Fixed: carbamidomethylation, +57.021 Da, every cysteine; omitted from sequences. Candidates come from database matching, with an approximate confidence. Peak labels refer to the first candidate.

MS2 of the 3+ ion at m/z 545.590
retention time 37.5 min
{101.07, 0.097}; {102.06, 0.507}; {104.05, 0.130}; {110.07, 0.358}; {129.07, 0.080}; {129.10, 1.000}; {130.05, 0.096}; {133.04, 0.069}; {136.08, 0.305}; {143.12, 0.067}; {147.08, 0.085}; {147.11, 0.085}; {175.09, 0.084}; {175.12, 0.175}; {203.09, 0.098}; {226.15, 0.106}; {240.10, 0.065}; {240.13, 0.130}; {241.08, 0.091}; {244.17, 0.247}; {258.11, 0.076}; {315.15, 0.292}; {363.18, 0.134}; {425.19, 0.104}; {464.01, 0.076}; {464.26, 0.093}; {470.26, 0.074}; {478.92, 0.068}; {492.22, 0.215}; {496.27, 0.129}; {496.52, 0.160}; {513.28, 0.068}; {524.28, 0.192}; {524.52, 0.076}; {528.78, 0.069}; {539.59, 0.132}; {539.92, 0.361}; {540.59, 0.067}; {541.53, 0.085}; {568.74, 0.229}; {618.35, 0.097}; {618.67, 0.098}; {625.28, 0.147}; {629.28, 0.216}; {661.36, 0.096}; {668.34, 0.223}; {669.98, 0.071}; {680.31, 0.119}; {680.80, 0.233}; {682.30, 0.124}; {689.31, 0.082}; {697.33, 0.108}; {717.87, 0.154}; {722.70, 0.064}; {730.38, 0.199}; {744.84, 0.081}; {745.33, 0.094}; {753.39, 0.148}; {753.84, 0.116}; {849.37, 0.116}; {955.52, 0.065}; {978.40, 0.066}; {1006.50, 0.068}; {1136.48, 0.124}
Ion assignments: 175.12 is y1 | 363.18 is y3 | 492.22 is y4 | 629.28 is y5 | 315.15 is y5^2 | 849.37 is y7 | 425.19 is y7^2 | 978.40 is y8 | 1136.48 is y10 | 568.74 is y10^2 | 625.28 is y11^2 | 689.31 is y12^2 | 753.84 is y13^2 | 1006.50 is b9 | 680.31 is y12-H2O^2 | 680.80 is y12-NH3^2 | 744.84 is y13-H2O^2 | 240.13 is b2-H2O | 539.59 is precursor-H2O^3 | 539.92 is precursor-NH3^3 | 240.10 is internal EQ-H2O | 258.11 is internal EQ | 101.07 is immonium Q | 102.06 is immonium E | 104.05 is immonium M | 110.07 is immonium H | 136.08 is immonium Y | 745.33 is y13-H2O^2+i
Candidate sequences:
#1 KEQLGTEGYHEMGR (99%)
Formula: C68H107N21O24S
Theoretical neutral mass: 1633.7519 Da
Matched intensity: 50%
Backbone bonds with an ion: 10 of 13
Measured neutral mass: 1633.748 Da
Order taken from the database: G5-T6, G8-Y9, M12-G13
Probable co-eluting peptide: MAVHNEPKPYPEPK (3+), giving 147.11 is y1 | 203.09 is b2 | 244.17 is y2 | 470.26 is y4 | 682.30 is b6 | 730.38 is y6 | 955.52 is y8

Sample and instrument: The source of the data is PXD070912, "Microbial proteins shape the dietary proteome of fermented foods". Sample conditions: material: tempeh; extract: SDS lysate, S-Trap tryptic peptides. For digestion, trypsin was used. Instrument and fragmentation method: Orbitrap Exploris 480, HCD.